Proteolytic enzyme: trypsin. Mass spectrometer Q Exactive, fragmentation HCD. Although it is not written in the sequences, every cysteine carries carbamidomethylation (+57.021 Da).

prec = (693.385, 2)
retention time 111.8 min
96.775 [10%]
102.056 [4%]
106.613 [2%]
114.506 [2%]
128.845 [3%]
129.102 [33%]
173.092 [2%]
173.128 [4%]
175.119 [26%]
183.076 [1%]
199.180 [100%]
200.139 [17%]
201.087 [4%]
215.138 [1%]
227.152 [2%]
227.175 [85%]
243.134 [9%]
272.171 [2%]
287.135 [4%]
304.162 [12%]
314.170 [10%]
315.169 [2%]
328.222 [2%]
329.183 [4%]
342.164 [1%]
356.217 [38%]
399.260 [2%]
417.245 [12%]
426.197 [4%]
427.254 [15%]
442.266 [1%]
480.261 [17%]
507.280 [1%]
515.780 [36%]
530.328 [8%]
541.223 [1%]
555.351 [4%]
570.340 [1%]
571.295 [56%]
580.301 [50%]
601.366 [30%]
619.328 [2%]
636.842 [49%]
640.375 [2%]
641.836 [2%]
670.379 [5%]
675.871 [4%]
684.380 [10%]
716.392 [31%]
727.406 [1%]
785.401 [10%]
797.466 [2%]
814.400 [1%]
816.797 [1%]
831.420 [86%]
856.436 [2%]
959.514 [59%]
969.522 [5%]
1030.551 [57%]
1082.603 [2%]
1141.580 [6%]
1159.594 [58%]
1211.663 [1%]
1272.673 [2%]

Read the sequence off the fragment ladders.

With a charge of 2+, the precursor at m/z 693.385 amounts to 1384.755 Da as a neutral molecule.

For the y series, read from the C-terminus and start from water plus a proton (19.018):
y1 175.119: +156.101 = R
y2 304.162: +129.043 = E
y3 417.245: +113.083 = L/I
y4 530.328: +113.083 = L/I
y5 601.366: +71.038 = A
y6 716.392: +115.026 = D
y7 831.420: +115.028 = D
y8 959.514: +128.094 = K
y9 1030.551: +71.037 = A
y10 1159.594: +129.043 = E
y11 1272.673: +113.079 = L/I
The gap from the last y ion to the whole peptide (MH+) is 113.09, which corresponds to L/I

b ions, from the N-terminus, starting at a proton (1.007):
b2 227.175: +226.168 = maybe L/I + L/I
b3 356.217: +129.042 = E
b4 427.254: +71.037 = A
b5 555.351: +128.097 = K
b6 670.379: +115.028 = D
b7 785.401: +115.022 = D
b8 856.436: +71.035 = A
b9 969.522: +113.086 = L/I
b10 1082.603: +113.081 = L/I
Taking water and the last b ion from MH+ leaves 285.15 = tentatively E + R, or V + W, order unknown

The sequence assigned to this spectrum is LLEAKDDALIER, and its computed mass is 1384.756 Da. The mass differences alone cannot distinguish L from I.

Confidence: 0.99
Ion assignments: y1 175.12; y2 304.16; y3 417.25; y4 530.33; y5 601.37; y6 716.39; y7 831.42; y8 959.51; y8++ 480.26; y9 1030.55; y9++ 515.78; y10 1159.59; y10++ 580.30; y11 1272.67; y11++ 636.84; b2 227.18; b3 356.22; b4 427.25; b5 555.35; b6 670.38; b7 785.40; b8 856.44; b9 969.52; b10 1082.60; y2-NH3 287.14; y7-NH3 814.40; y10-H2O 1141.58; y10-H2O++ 571.30; a2 199.18; a3 328.22; a4 399.26; precursor-H2O++ 684.38; internal EA-CO 173.09; internal EA-H2O 183.08; internal AK 200.14; internal EA 201.09; internal LE-CO 215.14; internal LE 243.13; internal LEA 314.17; internal EAK 329.18; internal LEAK 442.27; imm. E 102.06